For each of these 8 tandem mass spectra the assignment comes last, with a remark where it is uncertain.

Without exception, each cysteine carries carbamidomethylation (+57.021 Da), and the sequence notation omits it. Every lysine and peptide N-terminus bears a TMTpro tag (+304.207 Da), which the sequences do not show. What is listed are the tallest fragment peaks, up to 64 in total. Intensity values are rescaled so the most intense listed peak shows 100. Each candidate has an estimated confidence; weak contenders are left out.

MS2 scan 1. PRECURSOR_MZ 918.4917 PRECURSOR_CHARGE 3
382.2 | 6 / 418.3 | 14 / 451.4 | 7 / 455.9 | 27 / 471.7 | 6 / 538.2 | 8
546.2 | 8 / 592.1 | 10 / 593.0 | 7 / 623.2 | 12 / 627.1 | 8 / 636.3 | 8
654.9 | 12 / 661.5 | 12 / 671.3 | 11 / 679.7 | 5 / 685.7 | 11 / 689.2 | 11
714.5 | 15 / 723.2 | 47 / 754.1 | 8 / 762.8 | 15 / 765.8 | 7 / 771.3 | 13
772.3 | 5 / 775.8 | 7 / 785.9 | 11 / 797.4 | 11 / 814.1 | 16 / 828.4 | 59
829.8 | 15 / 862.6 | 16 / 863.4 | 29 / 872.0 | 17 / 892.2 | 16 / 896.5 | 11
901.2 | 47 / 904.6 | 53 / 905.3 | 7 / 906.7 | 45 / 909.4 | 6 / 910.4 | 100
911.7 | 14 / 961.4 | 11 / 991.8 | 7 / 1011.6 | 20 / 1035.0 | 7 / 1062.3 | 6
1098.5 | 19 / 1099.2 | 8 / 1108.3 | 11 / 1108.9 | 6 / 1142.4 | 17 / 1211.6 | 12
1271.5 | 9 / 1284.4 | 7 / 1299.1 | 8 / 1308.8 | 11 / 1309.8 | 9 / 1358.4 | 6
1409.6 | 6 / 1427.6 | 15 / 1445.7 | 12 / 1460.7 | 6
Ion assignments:
* 451.4 = y1
* 538.2 = y2
* 910.4 = y5
* 455.9 = y5++
* 1011.6 = y6
* 1098.5 = y7
* 1211.6 = y8
* 1308.8 = y9
* 654.9 = y9++
* 814.1 = y13++
* 418.3 = b1
* 771.3 = b4
* 1271.5 = b9
* 636.3 = b9++
* 679.7 = b10++
* 1445.7 = b11
* 723.2 = b11++
* 828.4 = b13++
* 872.0 = b14++
* 1035.0 = b17++
* 1108.3 = b18++
* 1427.6 = b11-H2O
* 714.5 = b11-H2O++
* 671.3 = b10-NH3++ or b10-H2O++
* 863.4 = b14-NH3++ or b14-H2O++
* 772.3 = b4 13C
* 1309.8 = y9 13C
Suggested sequence: LTHN[Deamidated]QDLGSSSPISTPQFSK
Posterior probability: 0.85
Other possibilities: LTHNQ[Deamidated]DLGSSSPISTPQFSK - 0.05
Chemical formula: C108[13C]14H195N27[15N]4O40
Calculated mass: 2752.4529 Da
Bonds covered: 13 of 19
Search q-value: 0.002
Species: Homo sapiens
Precursor neutral mass: 2752.453 Da

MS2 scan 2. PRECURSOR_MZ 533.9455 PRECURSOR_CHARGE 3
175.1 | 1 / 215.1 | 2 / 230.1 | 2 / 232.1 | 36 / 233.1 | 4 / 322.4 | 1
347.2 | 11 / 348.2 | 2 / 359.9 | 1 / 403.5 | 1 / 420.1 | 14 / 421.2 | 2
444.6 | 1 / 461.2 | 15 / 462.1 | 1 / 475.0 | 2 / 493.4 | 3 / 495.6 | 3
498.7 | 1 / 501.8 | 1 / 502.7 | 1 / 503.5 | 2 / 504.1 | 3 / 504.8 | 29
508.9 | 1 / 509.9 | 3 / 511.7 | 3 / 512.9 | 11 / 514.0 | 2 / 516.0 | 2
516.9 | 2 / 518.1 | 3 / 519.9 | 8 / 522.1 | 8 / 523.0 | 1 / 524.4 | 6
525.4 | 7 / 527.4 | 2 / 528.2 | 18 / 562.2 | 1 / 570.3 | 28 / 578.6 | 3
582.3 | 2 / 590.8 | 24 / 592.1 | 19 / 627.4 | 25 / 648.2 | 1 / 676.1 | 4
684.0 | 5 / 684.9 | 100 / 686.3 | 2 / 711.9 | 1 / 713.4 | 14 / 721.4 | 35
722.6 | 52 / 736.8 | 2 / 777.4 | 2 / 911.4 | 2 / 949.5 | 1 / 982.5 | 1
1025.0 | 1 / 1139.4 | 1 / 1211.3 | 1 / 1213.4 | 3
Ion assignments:
* 232.1 = y2
* 347.2 = y3
* 461.2 = y4
* 504.8 = y6++
* 590.8 = y8++
* 420.1 = b1
* 592.1 = b3
* 512.9 = b4++
* 570.3 = b5++
* 627.4 = b6++
* 684.9 = b7++
* 713.4 = b8++
* 528.2 = prec-H2O+++
* 421.2 = b1 13C
* 462.1 = y4 13C
Suggested sequence: DGDKN[Deamidated]NDGR
Posterior probability: 0.95
Chemical formula: C52[13C]14H108N16[15N]4O25
Calculated mass: 1598.8146 Da
Bonds covered: 7 of 8
Precursor neutral mass: 1598.815 Da

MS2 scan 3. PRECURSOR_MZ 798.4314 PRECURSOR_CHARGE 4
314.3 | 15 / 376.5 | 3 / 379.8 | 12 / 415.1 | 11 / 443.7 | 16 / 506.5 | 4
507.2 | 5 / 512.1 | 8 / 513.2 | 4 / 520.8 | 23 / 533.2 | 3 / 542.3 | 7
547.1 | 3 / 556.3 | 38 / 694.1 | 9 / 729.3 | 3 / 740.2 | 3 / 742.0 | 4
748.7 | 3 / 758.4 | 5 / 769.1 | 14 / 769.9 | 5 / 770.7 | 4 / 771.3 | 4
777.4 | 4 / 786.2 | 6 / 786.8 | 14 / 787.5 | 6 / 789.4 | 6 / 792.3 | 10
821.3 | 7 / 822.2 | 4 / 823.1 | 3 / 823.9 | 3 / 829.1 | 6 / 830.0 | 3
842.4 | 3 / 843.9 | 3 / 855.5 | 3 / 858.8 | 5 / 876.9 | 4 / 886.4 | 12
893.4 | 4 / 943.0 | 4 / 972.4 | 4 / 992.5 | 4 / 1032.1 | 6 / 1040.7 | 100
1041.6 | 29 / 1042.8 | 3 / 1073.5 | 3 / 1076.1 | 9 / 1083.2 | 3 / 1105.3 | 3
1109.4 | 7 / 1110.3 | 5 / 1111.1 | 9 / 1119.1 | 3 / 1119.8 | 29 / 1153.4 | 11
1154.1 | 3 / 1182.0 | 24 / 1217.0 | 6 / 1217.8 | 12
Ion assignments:
* 1040.7 = y18++
* 694.1 = y18+++
* 1076.1 = y19++
* 1153.4 = y21++
* 769.1 = y21+++
* 1182.0 = y22++
* 314.3 = b3++
* 758.4 = b4
* 379.8 = b4++
* 415.1 = b5++
* 886.4 = b6
* 443.7 = b6++
* 520.8 = b8++
* 556.3 = b9++
Suggested sequence: AHNMAGPGAPVTTTEPVTVQEILQRP[Oxidation]R
Posterior probability: 0.30
Other possibilities: anything else - 0.70
Precursor neutral mass: 3189.696 Da

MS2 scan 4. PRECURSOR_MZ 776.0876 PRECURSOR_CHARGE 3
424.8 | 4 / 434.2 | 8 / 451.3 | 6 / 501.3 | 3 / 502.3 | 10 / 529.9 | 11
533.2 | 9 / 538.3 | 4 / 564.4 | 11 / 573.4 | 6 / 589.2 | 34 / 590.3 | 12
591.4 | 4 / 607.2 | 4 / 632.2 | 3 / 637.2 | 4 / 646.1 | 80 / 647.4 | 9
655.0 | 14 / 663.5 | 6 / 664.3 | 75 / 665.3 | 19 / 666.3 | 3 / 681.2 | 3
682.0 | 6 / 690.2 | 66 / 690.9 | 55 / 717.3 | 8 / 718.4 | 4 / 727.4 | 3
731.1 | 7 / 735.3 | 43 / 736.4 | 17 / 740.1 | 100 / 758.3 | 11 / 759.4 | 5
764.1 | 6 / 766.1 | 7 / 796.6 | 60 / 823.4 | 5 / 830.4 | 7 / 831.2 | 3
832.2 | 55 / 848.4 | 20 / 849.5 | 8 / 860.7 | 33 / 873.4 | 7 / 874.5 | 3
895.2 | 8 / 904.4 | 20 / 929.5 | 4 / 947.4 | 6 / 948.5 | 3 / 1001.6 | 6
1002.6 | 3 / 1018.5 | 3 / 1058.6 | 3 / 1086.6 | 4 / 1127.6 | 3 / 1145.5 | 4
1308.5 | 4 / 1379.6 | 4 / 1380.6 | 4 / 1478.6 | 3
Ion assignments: -
Suggested sequence: no peptide assigned
Precursor neutral mass: 2325.241 Da

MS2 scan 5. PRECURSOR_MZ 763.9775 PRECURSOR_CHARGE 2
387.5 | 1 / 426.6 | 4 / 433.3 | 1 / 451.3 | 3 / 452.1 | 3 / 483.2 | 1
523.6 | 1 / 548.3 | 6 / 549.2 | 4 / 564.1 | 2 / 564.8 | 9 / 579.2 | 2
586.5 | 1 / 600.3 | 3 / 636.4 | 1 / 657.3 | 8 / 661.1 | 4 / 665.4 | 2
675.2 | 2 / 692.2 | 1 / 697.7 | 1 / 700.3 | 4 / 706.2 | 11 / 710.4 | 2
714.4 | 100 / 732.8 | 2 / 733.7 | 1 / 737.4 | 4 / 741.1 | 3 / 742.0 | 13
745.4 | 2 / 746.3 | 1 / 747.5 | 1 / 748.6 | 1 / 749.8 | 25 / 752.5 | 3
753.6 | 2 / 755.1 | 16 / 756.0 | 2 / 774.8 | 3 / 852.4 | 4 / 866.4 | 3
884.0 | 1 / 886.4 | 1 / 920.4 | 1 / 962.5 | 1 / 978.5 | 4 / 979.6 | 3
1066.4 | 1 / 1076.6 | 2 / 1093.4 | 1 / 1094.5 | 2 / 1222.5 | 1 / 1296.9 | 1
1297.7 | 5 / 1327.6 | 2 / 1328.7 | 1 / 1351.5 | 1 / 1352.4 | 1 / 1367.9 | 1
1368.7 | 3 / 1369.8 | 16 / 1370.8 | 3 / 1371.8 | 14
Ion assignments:
* 451.3 = y1
* 752.5 = y4
* 978.5 = y6
* 548.3 = b2
* 753.6 = y4 13C
* 979.6 = y6 13C
Suggested sequence: QDLLSTLK as its M+1 isotope
Posterior probability: 0.85
Other possibilities: anything else - 0.15
Chemical formula: C56[13C]14H122N12[15N]4O20
Calculated mass: 1524.9372 Da
Bonds covered: 3 of 7
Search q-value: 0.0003
Precursor neutral mass: 1525.940 Da (M+1 peak)

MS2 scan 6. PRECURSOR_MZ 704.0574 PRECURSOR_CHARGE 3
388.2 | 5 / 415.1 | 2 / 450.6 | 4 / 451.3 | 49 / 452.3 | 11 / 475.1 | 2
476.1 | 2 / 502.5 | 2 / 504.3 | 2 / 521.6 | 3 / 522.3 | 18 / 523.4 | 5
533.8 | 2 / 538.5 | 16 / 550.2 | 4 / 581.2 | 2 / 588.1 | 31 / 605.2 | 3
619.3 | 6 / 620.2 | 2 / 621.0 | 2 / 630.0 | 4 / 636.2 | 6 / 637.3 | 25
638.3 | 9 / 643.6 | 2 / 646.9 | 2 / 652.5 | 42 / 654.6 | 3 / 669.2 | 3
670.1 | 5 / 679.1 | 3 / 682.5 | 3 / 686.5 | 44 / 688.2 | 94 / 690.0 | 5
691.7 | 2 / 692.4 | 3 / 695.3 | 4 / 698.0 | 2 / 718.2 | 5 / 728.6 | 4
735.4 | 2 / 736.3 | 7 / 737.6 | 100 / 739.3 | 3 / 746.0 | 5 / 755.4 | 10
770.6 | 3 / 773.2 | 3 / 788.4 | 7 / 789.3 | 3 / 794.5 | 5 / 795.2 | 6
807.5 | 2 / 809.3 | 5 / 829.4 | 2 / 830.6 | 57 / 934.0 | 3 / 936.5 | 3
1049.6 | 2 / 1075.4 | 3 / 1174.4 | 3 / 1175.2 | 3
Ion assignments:
* 451.3 = y1
* 522.3 = y2
* 637.3 = y3
* 736.3 = y4
* 807.5 = y5
* 936.5 = y6
* 1075.4 = b7
* 538.5 = b7++
* 1174.4 = b8
* 588.1 = b8++
* 652.5 = b9++
* 688.2 = b10++
* 737.6 = b11++
* 830.6 = b13++
* 452.3 = y1 13C
* 523.4 = y2 13C
* 638.3 = y3 13C
Suggested sequence: LQEAEEAVEAVN[Deamidated]AK
Posterior probability: 0.90
Chemical formula: C79[13C]14H154N18[15N]4O32
Calculated mass: 2109.1451 Da
Bonds covered: 7 of 13
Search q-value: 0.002
Species: Homo sapiens
Precursor neutral mass: 2109.150 Da

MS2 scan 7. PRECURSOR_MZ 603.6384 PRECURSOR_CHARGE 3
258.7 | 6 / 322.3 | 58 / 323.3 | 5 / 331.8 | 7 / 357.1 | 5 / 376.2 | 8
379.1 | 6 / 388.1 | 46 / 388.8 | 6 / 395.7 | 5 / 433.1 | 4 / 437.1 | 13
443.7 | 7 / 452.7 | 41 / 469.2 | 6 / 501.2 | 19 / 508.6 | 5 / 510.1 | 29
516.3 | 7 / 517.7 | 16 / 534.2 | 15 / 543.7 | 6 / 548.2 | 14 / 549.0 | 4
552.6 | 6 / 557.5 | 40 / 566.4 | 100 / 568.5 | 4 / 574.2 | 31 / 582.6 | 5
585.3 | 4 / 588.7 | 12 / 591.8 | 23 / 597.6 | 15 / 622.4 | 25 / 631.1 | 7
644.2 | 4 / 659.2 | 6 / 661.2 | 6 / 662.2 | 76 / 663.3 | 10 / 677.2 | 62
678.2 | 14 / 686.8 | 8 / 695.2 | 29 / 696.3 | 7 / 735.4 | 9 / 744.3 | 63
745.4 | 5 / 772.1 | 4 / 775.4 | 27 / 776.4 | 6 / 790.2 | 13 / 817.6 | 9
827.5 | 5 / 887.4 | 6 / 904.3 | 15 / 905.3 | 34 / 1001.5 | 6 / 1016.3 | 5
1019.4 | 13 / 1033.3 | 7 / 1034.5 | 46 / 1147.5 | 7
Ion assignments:
* 322.3 = y2
* 437.1 = y3
* 566.4 = y4
* 695.2 = y5
* 905.3 = y7
* 1034.5 = y8
* 517.7 = y8++
* 1147.5 = y9
* 574.2 = y9++
* 376.2 = b1
* 433.1 = b2
* 534.2 = b3
* 662.2 = b4
* 775.4 = b5
* 388.1 = b5++
* 904.3 = b6
* 452.7 = b6++
* 1001.5 = b7
* 501.2 = b7++
* 557.5 = b8++
* 622.4 = b9++
* 686.8 = b10++
* 744.3 = b11++
* 817.6 = b12++
* 548.2 = y4-H2O
* 1016.3 = y8-H2O
* 516.3 = b3-H2O
* 735.4 = b11-H2O++
* 597.6 = prec-H2O+++
* 549.0 = y4-H2O 13C
* 663.3 = b4 13C
* 696.3 = y5 13C
* 776.4 = b5 13C
Suggested sequence: AGTQIEN[Ammonia-loss]IEEDFR
Posterior probability: 0.75
Other possibilities: anything else - 0.25
Precursor neutral mass: 1807.893 Da

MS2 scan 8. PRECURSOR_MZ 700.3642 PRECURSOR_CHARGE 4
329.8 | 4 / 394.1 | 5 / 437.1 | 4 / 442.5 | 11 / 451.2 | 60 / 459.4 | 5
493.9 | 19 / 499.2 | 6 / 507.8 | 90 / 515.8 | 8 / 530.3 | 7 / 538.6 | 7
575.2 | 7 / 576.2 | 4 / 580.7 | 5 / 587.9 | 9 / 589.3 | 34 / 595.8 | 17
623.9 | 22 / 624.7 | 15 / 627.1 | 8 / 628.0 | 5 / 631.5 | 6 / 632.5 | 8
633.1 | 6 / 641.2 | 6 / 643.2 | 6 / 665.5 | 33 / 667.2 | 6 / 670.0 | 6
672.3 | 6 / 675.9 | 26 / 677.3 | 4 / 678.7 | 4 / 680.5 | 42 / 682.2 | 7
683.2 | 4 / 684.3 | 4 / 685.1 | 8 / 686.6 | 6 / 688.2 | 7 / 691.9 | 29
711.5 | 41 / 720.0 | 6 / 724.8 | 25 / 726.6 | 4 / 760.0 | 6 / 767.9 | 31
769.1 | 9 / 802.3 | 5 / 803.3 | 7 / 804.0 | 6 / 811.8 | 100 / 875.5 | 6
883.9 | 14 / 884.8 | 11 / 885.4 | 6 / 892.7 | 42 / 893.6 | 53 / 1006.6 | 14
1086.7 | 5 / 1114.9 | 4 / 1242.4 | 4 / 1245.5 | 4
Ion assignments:
* 530.3 = y4
* 643.2 = y5
* 675.9 = y8++
* 711.5 = y9++
* 767.9 = y10++
* 811.8 = y11++
* 892.7 = y12++
* 1006.6 = y14++
* 329.8 = b3++
* 451.2 = b5++
* 507.8 = b6++
* 589.3 = b7++
* 724.8 = b10++
* 883.9 = y12-H2O++
* 623.9 = b8-H2O++
* 680.5 = b9-H2O++
* 442.5 = b1 or b5-H2O++
* 595.8 = y12+++ or y7++
Suggested sequence: HESENLYSIACDKP[Oxidation]QQVR
Posterior probability: 0.70
Other possibilities: anything else - 0.30
Precursor neutral mass: 2797.428 Da

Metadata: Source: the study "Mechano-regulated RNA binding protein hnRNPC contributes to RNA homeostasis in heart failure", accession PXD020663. Species: Homo sapiens. Proteins were subjected to digestion with trypsin. Instrument and fragmentation method: Orbitrap Fusion Lumos, CID. MS2 resolution: low (0.5 m/z tolerance).